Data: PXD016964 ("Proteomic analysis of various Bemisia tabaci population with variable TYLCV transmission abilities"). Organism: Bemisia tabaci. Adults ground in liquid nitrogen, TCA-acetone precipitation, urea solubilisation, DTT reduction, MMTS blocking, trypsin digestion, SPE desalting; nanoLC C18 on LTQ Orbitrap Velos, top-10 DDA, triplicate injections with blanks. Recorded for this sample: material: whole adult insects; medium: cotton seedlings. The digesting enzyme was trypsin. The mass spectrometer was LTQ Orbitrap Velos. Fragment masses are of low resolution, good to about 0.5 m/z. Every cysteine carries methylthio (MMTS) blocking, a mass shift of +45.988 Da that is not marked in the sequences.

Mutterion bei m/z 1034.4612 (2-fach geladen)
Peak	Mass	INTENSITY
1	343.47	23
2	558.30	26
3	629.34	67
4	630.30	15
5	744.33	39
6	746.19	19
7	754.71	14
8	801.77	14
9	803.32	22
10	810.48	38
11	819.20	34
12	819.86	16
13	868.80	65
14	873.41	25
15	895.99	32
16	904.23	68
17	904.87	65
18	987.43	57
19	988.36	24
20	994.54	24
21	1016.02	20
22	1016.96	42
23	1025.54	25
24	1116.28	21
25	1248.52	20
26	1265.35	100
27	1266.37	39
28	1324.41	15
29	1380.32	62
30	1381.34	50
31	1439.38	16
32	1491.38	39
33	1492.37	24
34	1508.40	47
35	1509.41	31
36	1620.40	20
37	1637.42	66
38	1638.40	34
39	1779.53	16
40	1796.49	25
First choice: FLAVEQDCENEDASKAPR
Match probability: 0.99
Modifications: only the fixed ones
Chemical formula: C85H134N24O32S2
Organism: Bemisia tabaci
Neutral mass: 2066.908 Da
Ions assigned: y5 (558.30) | y6 (629.34) | y6 isotope (630.30) | y7 (744.33) | y13^2+ (754.71) | b7 (803.32) | y14^2+ (819.20) | y15^2+ (868.80) | y8 (873.41) | y16^2+ (904.23) | y9 (987.43) | y9 isotope (988.36) | p-18^2+ (1025.54) | y10 (1116.28) | y11-17 (1248.52) | y11 (1265.35) | y11 isotope (1266.37) | b11 (1324.41) | y12 (1380.32) | y12 isotope (1381.34) | b12 (1439.38) | y13 (1508.40) | y13 isotope (1509.41) | y14-17 (1620.40) | y14 (1637.42) | y14 isotope (1638.40) | b16-17 (1779.53) | b16 (1796.49)